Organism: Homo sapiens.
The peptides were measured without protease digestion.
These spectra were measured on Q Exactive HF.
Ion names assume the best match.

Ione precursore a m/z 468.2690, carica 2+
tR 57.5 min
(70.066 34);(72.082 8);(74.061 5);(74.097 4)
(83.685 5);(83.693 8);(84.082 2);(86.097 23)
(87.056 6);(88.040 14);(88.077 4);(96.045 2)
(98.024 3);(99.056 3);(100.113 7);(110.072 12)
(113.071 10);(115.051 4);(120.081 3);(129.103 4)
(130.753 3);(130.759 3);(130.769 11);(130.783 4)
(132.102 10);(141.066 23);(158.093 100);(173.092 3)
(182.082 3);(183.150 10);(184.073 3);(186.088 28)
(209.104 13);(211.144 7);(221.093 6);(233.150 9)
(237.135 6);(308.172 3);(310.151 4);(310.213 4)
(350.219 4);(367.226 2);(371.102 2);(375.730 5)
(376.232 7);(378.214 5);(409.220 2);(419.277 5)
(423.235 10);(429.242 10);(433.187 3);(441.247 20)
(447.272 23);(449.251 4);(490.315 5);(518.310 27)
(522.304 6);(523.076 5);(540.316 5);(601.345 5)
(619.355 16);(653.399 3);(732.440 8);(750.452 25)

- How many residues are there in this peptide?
  Residues: 9.

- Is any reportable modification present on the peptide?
  No, there is none to report.

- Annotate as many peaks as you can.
  132.102 is y1, 233.150 is y2, 441.247 is y4, 540.316 is y5, 653.399 is y6, 750.452 is y7, 375.730 is y7++, 186.088 is b2, 423.235 is y4-H2O, 522.304 is y5-H2O, 732.440 is y7-H2O, 378.214 is b4-H2O, 87.056 is a1, 158.093 is a2, 173.092 is internal-AT, 183.150 is internal-PL-CO, 209.104 is internal-HA, 211.144 is internal-PL, 237.135 is internal-VH, 308.172 is internal-VHA, 310.151 is internal-HAT, 310.213 is internal-PLV, 350.219 is internal-LVH, 409.220 is internal-VHAT, 447.272 is internal-PLVH, 518.310 is internal-PLVHA, 619.355 is internal-PLVHAT, 70.066 is immonium P, 72.082 is immonium V, 74.061 is immonium T, 86.097 is immonium L/I, 110.072 is immonium H

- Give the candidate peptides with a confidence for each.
  NAPLVHATL
Confidence in the match: 99%

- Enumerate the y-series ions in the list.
  y1, y2, y4, y5, y6 and y7.

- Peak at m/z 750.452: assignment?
  The peak at m/z 750.452 comes from y7, that is, the last 7 residues (PLVHATL), charge 1+.

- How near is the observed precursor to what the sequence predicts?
  Theoretical m/z = 468.2691, thus error = -0.2 ppm.